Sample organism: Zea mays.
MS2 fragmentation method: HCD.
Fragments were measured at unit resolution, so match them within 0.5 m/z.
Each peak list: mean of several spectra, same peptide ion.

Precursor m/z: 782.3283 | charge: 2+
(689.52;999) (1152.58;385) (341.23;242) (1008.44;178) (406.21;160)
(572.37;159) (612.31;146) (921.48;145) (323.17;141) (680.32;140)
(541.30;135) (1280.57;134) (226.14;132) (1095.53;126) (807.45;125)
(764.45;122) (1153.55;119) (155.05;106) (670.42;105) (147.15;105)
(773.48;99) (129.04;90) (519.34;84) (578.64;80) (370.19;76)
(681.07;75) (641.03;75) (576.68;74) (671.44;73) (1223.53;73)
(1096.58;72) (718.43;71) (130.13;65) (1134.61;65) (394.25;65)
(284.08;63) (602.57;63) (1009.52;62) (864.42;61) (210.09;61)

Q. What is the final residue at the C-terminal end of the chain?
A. K, lysine.

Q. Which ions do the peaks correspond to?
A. 147.15 (y1), 284.08 (b3), 323.17 (b4-H2O), 341.23 (b4), 394.25 (b5-H2O), 541.30 (y4), 576.68 (y11 2+), 612.31 (y12 2+), 641.03 (y13 2+), 670.42 (y5), 680.32 (y14-H2O 2+), 689.52 (y14 2+), 773.48 (parent-H2O 2+), 807.45 (y6), 864.42 (y7), 921.48 (y8), 1008.44 (y9), 1009.52 (y9 isotope), 1095.53 (y10), 1096.58 (y10 isotope), 1134.61 (y11-H2O), 1152.58 (y11), 1153.55 (y11 isotope), 1223.53 (y12), 1280.57 (y13)

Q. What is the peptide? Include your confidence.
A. (+42.01)-GSPGAGSSGGHEC(+57.02)SFK
Chance of being right: 99%